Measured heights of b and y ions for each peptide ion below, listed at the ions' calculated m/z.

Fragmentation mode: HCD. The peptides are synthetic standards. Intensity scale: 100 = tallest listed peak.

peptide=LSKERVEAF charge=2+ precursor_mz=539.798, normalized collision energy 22
166.086 [85] [y1+]
201.123 [12] [b2+]
237.123 [23] [y2+]
421.740 [44] [b7++]
439.740 [66] [y7++]
457.259 [100] [b8++]
483.256 [63] [y8++]
621.336 [14] [y5+]
713.430 [8] [b6+]
750.378 [25] [y6+]
842.473 [22] [b7+]
878.473 [29] [y7+]
965.505 [16] [y8+]

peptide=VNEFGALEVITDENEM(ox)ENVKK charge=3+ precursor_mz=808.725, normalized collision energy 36
147.113 [12] [y1+]
214.119 [100] [b2+]
275.208 [22] [y2+]
343.161 [41] [b3+]
374.276 [6] [y3+]
488.319 [17] [y4+]
504.245 [6] [y8++]
568.766 [1] [y9++]
617.362 [14] [y5+]
626.280 [2] [y10++]
676.804 [5] [y11++]
731.372 [2] [b7+]
733.346 [6] [y12++]
764.397 [11] [y6+]
782.880 [3] [y13++]
847.401 [2] [y14++]
860.415 [3] [b8+]
893.440 [6] [y7+]
1007.483 [8] [y8+]
1136.525 [9] [y9+]
1251.552 [12] [y10+]
1352.600 [27] [y11+]
1465.684 [14] [y12+]
1564.752 [5] [y13+]
1693.795 [2] [y14+]

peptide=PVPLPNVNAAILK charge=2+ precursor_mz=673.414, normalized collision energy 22
147.113 [1] [y1+]
197.128 [17] [b2+]
260.197 [1] [y2+]
294.181 [2] [b3+]
373.281 [1] [y3+]
407.265 [6] [b4+]
444.318 [1] [y4+]
470.285 [11] [y9++]
504.318 [1] [b5+]
526.827 [1] [y10++]
575.353 [100] [y11++]
624.887 [3] [y12++]
629.398 [1] [y6+]
717.429 [1] [b7+]
728.466 [1] [y7+]
842.509 [1] [y8+]
939.562 [11] [y9+]
1052.646 [1] [y10+]
1086.631 [1] [b11+]
1149.699 [12] [y11+]
1199.715 [1] [b12+]

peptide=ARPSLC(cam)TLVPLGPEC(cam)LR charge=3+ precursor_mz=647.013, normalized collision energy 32
175.119 [11] [y1+]
337.668 [4] [y5++]
343.176 [3] [b6++]
393.700 [14] [b7++]
448.234 [4] [y3+]
450.242 [15] [b8++]
471.247 [49] [y8++]
499.776 [9] [b9++]
520.781 [3] [y9++]
525.314 [5] [b5+]
577.276 [2] [y4+]
674.329 [17] [y5+]
685.345 [6] [b6+]
731.350 [44] [y6+]
764.405 [3] [y13++]
786.393 [28] [b7+]
844.435 [13] [y7+]
856.447 [3] [y15++]
899.477 [39] [b8+]
941.487 [100] [y8+]
998.545 [33] [b9+]
1040.556 [6] [y9+]